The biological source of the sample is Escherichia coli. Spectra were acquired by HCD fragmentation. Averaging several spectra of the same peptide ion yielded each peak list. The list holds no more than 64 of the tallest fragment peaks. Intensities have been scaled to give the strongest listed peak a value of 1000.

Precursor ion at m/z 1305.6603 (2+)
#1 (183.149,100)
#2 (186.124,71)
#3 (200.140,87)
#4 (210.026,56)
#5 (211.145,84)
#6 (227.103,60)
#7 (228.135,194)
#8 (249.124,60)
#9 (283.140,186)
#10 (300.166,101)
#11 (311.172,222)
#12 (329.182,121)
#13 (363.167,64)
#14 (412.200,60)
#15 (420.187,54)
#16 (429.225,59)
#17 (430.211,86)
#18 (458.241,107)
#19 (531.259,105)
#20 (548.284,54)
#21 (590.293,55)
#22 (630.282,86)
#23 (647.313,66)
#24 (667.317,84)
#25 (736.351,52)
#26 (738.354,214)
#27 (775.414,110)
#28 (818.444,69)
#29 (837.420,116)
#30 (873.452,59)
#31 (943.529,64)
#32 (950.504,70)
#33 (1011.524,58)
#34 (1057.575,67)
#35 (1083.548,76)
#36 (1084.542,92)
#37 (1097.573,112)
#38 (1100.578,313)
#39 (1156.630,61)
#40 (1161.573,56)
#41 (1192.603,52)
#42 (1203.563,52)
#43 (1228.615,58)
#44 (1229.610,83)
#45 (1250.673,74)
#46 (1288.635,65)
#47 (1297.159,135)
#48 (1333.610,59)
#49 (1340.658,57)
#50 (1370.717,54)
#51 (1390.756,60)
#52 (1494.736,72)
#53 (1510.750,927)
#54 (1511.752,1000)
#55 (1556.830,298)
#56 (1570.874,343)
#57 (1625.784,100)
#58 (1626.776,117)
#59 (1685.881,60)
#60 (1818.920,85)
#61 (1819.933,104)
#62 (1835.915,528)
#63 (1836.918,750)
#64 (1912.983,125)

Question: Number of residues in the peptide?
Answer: Peptide length = 23 residues.

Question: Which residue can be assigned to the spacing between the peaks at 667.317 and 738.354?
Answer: Taking the difference yields 71.037, in agreement with alanine (A), residue mass 71.037.

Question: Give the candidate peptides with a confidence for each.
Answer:
- NLTFNGKPIDPNAMFLVATNNYR (99%)

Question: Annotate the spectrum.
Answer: 1511.752 -> y13 M+1, 1510.750 -> y13, 1836.918 -> y16 M+1, 1835.915 -> y16, 1100.578 -> b10, 311.172 -> b3-H2O, 738.354 -> y6, 228.135 -> b2, 283.140 -> internal-PNA, 1297.159 -> precursor-NH3++, 329.182 -> b3, 1626.776 -> y14 M+1, 837.420 -> y7, 1097.573 -> y9, 775.414 -> b7, 458.241 -> b4-H2O, 300.166 -> internal-NGK, 183.149 -> internal-PI-CO, 1625.784 -> y14, 1084.542 -> b10-NH3 M+1, 200.140 -> a2, 630.282 -> b6-NH3, 211.145 -> internal-PI, 667.317 -> y5, 1229.610 -> y10 M+1, 1083.548 -> b10-NH3, 186.124 -> internal-GK, 950.504 -> y8, 647.313 -> b6, 363.167 -> internal-TFN, 249.124 -> internal-TF, 1228.615 -> y10, 590.293 -> b5, 420.187 -> internal-TFNG

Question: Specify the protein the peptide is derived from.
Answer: 2',3'-cyclic-nucleotide 2'-phosphodiesterase/3'-nucleotidase (cpdB, P08331), residues 523 to 545.

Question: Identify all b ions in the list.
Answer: b2, b3, b5, b6, b7 and b10.